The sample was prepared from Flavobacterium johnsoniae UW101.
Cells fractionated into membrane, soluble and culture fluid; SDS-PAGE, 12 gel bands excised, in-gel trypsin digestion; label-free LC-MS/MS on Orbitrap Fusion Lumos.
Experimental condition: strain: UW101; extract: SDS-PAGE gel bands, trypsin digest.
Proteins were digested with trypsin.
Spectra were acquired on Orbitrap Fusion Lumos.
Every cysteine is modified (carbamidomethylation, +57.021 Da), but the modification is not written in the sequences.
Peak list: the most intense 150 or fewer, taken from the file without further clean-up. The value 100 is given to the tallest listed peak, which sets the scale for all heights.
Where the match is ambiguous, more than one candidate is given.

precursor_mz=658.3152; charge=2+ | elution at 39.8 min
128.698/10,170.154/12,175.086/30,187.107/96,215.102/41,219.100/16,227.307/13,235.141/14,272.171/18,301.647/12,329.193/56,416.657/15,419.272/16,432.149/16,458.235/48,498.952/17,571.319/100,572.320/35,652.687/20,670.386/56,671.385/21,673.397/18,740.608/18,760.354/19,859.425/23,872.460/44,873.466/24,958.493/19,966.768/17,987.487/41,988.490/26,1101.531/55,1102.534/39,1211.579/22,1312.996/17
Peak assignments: 571.319: y5, 187.107: a2, 670.386: y6, 329.193: y3, 1101.531: y9, 458.235: y4, 872.460: y7, 215.102: b2, 987.487: y8, 1102.534: y9 iso1, 572.320: y5 iso1, 988.490: y8 iso1, 873.466: y7 iso1, 671.385: y6 iso1, 272.171: y2, 432.149: internal-NDW(ox)
Likeliest peptide: DVNDW(ox)VIEGPR 90%
Modified residues: oxidation on W5
Formula: C57H86N16O20
Monoisotopic mass: 1314.6204 Da
Bonds covered: 8 of 10
Protein match: NADH dehydrogenase subunit G (nuoG, A5FKK1)
Location: 280-290
Organism: Flavobacterium johnsoniae
Order taken from the database: D1-V2, P10-R11